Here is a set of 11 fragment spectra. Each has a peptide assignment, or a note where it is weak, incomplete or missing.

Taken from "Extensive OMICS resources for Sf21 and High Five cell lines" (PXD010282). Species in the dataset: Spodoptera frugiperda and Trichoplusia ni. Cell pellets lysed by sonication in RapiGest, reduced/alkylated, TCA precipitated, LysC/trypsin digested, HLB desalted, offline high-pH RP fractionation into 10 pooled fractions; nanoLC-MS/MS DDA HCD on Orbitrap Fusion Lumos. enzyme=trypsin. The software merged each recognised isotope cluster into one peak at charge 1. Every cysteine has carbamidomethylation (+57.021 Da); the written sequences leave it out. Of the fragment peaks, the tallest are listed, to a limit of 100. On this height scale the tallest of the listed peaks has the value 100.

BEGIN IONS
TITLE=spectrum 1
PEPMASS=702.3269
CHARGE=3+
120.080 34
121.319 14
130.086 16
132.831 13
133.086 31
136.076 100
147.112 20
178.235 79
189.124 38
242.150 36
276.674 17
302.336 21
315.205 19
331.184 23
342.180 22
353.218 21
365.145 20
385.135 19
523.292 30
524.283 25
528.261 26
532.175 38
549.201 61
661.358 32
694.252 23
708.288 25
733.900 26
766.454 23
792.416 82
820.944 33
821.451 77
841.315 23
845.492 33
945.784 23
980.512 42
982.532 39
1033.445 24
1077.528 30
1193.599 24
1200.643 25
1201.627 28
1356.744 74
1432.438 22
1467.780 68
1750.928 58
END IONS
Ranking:
1) QTDGM(ox)YQVDAPELLHAMIG (0.60)
Annotation: 136.076 = imm. Y, 189.124 = y2, 385.135 = b4-NH3, 528.261 = y5, 532.175 = b5-NH3, 549.201 = b5, 694.252 = b6-H2O, 980.512 = y9

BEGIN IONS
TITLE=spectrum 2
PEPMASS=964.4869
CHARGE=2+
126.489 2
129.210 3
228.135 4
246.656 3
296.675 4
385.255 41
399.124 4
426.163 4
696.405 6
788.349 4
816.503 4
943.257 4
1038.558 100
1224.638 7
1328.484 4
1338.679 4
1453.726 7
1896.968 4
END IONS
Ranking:
1) LNTFNNWPSSAPVDPIR (0.90)
Annotation: 228.135 = b2, 385.255 = y3, 696.405 = y6, 1038.558 = y10, 1224.638 = y11, 1338.679 = y12

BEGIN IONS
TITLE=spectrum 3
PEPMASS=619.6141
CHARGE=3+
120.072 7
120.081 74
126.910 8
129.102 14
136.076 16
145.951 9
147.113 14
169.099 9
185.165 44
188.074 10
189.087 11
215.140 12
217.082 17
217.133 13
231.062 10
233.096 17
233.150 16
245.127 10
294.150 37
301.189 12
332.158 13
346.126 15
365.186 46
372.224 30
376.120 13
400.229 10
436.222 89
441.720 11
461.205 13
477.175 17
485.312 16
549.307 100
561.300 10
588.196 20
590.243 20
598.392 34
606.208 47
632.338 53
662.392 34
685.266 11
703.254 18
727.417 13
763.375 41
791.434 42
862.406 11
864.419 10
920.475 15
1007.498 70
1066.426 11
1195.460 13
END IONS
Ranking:
1) MEDTEPFSEELLAAM(ox)K (0.99)
Annotation: 120.081 = imm. F, 129.102 = y1-H2O, 147.113 = y1, 189.087 = int. DT-CO, 217.082 = int. DT, 217.133 = int. PF-CO, 233.096 = a2, 245.127 = int. PF, 294.150 = y2, 301.189 = y3-CH4SO, 346.126 = int. EDT, 365.186 = y3, 372.224 = y4-CH4SO, 376.120 = b3, 436.222 = y4, 461.205 = int. EPFS, 485.312 = y5-CH4SO, 549.307 = y5, 588.196 = b5-H2O, 590.243 = int. PFSEE, 598.392 = y6-CH4SO, 606.208 = b5, 662.392 = y6, 703.254 = b6, 791.434 = y7, 920.475 = y8, 1007.498 = y9, 1195.460 = b10

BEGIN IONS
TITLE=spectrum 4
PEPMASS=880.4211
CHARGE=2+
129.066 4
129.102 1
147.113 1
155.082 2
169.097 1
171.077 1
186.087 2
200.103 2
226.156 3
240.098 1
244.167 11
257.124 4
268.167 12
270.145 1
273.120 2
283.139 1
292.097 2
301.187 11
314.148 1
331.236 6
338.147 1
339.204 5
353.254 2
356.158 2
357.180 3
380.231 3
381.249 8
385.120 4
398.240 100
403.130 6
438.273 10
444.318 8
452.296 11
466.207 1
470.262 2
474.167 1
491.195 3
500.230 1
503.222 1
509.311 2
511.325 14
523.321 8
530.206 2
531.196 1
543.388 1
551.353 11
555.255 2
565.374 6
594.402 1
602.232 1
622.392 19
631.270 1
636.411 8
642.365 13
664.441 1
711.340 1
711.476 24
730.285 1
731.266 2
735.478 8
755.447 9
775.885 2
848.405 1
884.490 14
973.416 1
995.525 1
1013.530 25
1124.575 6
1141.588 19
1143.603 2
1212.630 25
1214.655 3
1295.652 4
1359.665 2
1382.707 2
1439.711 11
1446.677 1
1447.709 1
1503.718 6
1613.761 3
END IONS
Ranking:
1) GAQGSM(ox)AQEEIMLPGPK (0.99)
Annotation: 129.066 = b2, 129.102 = y1-H2O, 147.113 = y1, 155.082 = int. PG, 186.087 = int. QG, 200.103 = int. AQ, 226.156 = y2-H2O, 240.098 = b3-NH3, 244.167 = y2, 257.124 = b3, 268.167 = int. LPG, 273.120 = int. QGS, 292.097 = int. GSM(ox), 301.187 = y3, 314.148 = b4, 380.231 = y4-H2O, 398.240 = y4, 511.325 = y5, 530.206 = b6-H2O, 555.255 = b7-CH4SO, 642.365 = y6, 730.285 = b8-NH3, 755.447 = y7, 884.490 = y8, 995.525 = y9-H2O, 1013.530 = y9, 1124.575 = y10-NH3, 1141.588 = y10, 1212.630 = y11, 1359.665 = y12, 1382.707 = y13-CH4SO, 1439.711 = y14-CH4SO, 1503.718 = y14

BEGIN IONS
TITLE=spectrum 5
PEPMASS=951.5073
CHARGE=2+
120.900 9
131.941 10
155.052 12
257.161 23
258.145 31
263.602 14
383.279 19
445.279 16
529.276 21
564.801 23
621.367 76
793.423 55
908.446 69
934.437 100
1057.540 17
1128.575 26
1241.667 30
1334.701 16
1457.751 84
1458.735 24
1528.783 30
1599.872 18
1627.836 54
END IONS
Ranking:
1) LLRPGNENYAITDAVQK (0.90)
Annotation: 257.161 = y2-H2O, 258.145 = y2-NH3, 383.279 = b3, 445.279 = y4, 529.276 = b9++, 564.801 = b10++, 1057.540 = b9, 1128.575 = b10, 1241.667 = b11, 1457.751 = b13, 1528.783 = b14, 1627.836 = b15

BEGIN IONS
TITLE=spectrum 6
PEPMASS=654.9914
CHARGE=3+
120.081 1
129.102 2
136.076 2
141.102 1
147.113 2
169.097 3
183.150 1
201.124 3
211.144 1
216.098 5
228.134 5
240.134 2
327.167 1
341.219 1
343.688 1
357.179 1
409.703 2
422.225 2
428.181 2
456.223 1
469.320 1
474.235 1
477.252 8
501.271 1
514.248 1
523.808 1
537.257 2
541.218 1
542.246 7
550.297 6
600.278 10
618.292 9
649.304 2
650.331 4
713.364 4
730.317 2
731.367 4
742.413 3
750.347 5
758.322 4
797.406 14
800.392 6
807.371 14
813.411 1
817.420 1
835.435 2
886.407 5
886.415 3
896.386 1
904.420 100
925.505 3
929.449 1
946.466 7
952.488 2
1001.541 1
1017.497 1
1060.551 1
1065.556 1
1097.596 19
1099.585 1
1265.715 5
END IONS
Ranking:
1) PAASFGSISQLPGTGDCGIK (0.99)
Annotation: 120.081 = imm. F, 129.102 = y1-H2O, 141.102 = a2, 147.113 = y1, 169.097 = b2, 183.150 = int. LP-CO, 201.124 = int. SI, 211.144 = int. LP, 216.098 = int. SQ, 240.134 = b3, 327.167 = b4, 428.181 = int. PGTGD, 456.223 = b5-H2O, 474.235 = b5, 477.252 = y4, 600.278 = b7-H2O, 618.292 = b7, 649.304 = y6, 713.364 = b8-H2O, 731.367 = b8, 750.347 = y7, 800.392 = b9-H2O, 807.371 = y8, 886.407 = y9-H2O, 904.420 = y9, 929.449 = b10-NH3, 946.466 = b10, 1017.497 = y10

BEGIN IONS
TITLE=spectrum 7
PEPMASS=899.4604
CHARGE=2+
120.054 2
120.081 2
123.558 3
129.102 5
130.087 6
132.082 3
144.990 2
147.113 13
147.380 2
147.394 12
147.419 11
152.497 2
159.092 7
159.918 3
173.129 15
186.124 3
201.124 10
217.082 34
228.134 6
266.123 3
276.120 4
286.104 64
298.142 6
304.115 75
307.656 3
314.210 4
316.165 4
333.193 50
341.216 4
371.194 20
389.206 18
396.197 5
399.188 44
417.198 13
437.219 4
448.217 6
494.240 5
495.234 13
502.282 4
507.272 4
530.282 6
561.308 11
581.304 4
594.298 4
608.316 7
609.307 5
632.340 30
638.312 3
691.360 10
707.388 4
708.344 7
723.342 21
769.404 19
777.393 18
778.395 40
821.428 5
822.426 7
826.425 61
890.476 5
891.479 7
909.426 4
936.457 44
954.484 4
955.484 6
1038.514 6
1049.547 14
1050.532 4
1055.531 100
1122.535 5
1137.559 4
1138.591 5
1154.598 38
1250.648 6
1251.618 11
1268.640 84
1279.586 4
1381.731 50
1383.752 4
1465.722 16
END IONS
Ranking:
1) TDSILNVTQGHAIDWK (0.99)
Annotation: 129.102 = y1-H2O, 130.087 = y1-NH3, 147.113 = y1, 159.092 = imm. W, 173.129 = int. SI-CO, 201.124 = int. SI, 217.082 = b2, 228.134 = int. LN, 276.120 = a3, 286.104 = b3-H2O, 304.115 = b3, 314.210 = int. SIL, 316.165 = y2-NH3, 333.193 = y2, 389.206 = a4, 399.188 = b4-H2O, 417.198 = b4, 437.219 = int. HAID, 448.217 = y3, 530.282 = b5, 561.308 = y4, 632.340 = y5, 691.360 = y12++, 769.404 = y6, 826.425 = y7, 936.457 = y8-H2O, 954.484 = y8, 955.484 = b9-NH3, 1038.514 = y9-NH3, 1055.531 = y9, 1137.559 = y10-NH3, 1154.598 = y10, 1250.648 = y11-H2O, 1251.618 = y11-NH3, 1268.640 = y11, 1381.731 = y12, 1465.722 = b14

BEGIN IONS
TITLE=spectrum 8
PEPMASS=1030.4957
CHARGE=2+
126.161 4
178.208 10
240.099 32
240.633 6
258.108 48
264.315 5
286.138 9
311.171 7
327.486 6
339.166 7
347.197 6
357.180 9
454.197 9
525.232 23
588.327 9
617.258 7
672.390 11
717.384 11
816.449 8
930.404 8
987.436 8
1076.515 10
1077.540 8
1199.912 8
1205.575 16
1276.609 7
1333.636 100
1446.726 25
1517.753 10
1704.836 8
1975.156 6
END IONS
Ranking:
1) EQVDAALGAEEMVEQLAEK (0.99)
Annotation: 240.099 = b2-H2O, 258.108 = b2, 286.138 = int. VDA, 339.166 = b3-H2O, 347.197 = y3, 357.180 = b3, 454.197 = b4-H2O, 525.232 = b5-H2O, 588.327 = y5, 717.384 = y6, 816.449 = y7, 1076.515 = y9, 1205.575 = y10, 1276.609 = y11, 1333.636 = y12, 1446.726 = y13, 1517.753 = y14

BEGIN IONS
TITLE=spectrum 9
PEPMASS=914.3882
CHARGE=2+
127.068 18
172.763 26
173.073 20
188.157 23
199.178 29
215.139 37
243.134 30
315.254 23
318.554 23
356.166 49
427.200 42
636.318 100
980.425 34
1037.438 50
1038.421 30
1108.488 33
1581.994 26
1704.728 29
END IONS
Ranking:
1) ELMAM(ox)QAGNDDPFNMK (0.90)
Annotation: 215.139 = a2, 243.134 = b2, 356.166 = b3-H2O, 427.200 = b4-H2O, 636.318 = y5, 980.425 = y8, 1037.438 = y9, 1108.488 = y10

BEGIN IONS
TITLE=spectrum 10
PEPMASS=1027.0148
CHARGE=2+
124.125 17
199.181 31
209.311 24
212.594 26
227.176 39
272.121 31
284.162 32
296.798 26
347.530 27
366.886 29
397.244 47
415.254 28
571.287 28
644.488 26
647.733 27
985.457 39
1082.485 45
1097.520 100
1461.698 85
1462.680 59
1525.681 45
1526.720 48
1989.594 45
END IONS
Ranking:
1) LISTLPEAMPDLM(ox)TEFTK (0.60)
Annotation: 199.181 = a2, 227.176 = b2, 397.244 = b4-H2O, 415.254 = b4, 1097.520 = y9, 1461.698 = y13-CH4SO, 1525.681 = y13

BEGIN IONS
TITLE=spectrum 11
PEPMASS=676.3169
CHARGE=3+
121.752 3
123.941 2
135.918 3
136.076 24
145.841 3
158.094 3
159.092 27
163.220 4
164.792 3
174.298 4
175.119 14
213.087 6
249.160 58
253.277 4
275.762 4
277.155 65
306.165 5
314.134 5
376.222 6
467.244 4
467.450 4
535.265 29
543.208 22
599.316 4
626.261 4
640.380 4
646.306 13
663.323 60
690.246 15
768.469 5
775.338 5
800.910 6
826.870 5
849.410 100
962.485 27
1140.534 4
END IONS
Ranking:
1) YLVPDTNDM(ox)IWQTQMR (0.99)
Annotation: 136.076 = imm. Y, 158.094 = y1-NH3, 159.092 = imm. W, 175.119 = y1, 213.087 = int. PD, 249.160 = a2, 277.155 = b2, 314.134 = int. PDT, 376.222 = b3, 535.265 = y4, 543.208 = int. PDTND, 663.323 = y5, 849.410 = y6, 962.485 = y7